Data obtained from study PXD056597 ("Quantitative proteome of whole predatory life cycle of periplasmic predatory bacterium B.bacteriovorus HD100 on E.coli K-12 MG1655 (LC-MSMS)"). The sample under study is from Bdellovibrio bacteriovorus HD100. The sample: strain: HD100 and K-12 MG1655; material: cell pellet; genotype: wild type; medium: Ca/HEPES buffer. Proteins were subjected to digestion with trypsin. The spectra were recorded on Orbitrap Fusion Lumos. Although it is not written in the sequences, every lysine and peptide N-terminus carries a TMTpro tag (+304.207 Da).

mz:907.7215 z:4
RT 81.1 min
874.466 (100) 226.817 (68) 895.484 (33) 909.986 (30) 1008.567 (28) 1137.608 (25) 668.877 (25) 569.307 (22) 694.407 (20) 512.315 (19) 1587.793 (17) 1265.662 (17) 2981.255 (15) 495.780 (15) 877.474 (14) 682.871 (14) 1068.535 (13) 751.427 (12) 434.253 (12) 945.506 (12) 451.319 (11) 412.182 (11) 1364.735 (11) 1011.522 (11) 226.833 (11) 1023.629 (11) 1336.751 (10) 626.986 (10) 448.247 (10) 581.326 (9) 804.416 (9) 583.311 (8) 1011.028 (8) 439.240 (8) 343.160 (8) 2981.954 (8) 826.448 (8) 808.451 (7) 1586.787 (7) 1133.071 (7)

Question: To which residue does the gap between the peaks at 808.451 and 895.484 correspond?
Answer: Here the gap is 87.033, a match for serine (S) with its residue mass of 87.032.

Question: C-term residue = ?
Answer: Lysine, i.e. K.

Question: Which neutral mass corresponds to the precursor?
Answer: In daltons, 3626.857, from (m/z − 1.00728) × 4.

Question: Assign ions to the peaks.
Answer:
ion	m/z
y(1)	451.32
y(6)	1023.63
y(6)^2	512.32
y(9)	1336.75
y(9)^2	668.88
y(13)^2	874.47
y(13)^3	583.31
y(14)^2	909.99
y(15)^2	945.51
y(16)^2	1011.03
y(17)^2	1068.54
b(1)	434.25
b(2)	581.33
b(3)	694.41
b(4)	751.43
b(5)	808.45
b(6)	895.48
b(7)	1008.57
b(8)	1137.61
b(9)	1265.66
b(10)	1364.74
b(6)-H2O	877.47
internal VQD	343.16
internal PGQE	412.18
y(16)^2 13C	1011.52

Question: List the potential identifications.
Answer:
- EFLGGSLEQVQDMAAPGQEPTDTRPAFK: confident, 99%

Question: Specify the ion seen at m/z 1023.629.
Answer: The annotation at m/z 1023.629 is y(6), which stands for the last 6 residues (TRPAFK), charge 1+.